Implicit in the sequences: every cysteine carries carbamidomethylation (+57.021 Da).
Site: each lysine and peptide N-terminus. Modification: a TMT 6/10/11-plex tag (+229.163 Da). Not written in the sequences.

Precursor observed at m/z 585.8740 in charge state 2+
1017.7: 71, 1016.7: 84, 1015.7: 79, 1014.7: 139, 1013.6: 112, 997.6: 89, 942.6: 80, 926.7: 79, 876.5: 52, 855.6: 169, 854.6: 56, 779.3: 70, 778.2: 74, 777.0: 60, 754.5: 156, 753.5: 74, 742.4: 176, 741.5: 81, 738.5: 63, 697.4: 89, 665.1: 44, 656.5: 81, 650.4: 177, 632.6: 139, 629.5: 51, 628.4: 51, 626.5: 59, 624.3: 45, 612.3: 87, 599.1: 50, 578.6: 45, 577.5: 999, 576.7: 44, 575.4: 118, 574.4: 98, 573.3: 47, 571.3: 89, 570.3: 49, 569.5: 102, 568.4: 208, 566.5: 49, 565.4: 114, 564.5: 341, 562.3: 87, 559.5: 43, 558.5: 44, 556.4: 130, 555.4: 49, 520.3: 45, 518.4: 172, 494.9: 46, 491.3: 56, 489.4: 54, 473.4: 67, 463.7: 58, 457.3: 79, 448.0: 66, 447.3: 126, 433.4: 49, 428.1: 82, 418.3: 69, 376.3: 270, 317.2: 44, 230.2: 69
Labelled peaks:
y6: 656.5
y7 +P: 753.5
y8++ +T: 428.1
b2 +ST: 418.3
b4 +PL: 628.4
b5 +I: 741.5
Best match: STPLIIAAR
Certainty: firm
Molecular formula: C50[13C]4H96N13[15N]O14 | Precursor mass error: -0.0 ppm | Backbone bonds with an ion: 5 of 8 | From protein: Protein fem-1 homolog B (FEM1B, Q9UK73) | Position in protein: 47-55 | Taxon: Homo sapiens | Neutral mass: 1169.733 Da

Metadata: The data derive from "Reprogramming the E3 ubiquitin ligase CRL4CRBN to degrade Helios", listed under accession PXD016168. The sample was sourced from Homo sapiens. Sample conditions: run type: fraction series; strain: Jurkat; material: cells; health: T-cell acute lymphoblastic leukemia cell line; time: 4 hours; tmt channels: vehicle (DMSO) x3, ALV1 1 µM, ALV2 1 µM; fraction: 24. enzyme=trypsin. Acquisition details: instrument Orbitrap Fusion Lumos, fragmentation CID. Fragment masses are of low resolution, good to about 0.5 m/z.